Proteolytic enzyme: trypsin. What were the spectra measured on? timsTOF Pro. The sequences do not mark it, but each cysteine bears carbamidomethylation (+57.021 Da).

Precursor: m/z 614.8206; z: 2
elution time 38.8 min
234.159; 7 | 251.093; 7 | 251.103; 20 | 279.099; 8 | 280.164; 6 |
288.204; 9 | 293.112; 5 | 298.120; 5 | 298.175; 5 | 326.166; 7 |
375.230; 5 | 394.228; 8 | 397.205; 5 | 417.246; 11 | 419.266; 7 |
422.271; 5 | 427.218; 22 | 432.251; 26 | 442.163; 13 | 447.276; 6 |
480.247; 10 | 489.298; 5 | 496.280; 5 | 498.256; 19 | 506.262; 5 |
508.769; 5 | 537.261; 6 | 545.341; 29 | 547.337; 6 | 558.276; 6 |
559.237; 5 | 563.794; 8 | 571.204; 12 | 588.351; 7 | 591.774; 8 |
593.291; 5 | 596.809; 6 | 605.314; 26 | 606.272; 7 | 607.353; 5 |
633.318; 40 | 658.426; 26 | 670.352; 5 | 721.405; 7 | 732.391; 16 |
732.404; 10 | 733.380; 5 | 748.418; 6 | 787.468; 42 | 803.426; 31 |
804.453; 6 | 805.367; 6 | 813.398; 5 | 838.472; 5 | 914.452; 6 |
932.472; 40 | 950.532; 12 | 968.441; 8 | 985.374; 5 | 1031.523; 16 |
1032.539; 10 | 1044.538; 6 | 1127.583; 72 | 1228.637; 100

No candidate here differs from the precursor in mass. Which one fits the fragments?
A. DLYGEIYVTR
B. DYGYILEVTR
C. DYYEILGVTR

C, peptide DYYEILGVTR.

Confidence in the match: high, 90%
Peak assignments: a2 = 251.10, b2 = 279.10, b3 = 442.16, y5 = 545.34, b4 = 571.20, y6 = 658.43, y7 = 787.47, y8 = 950.53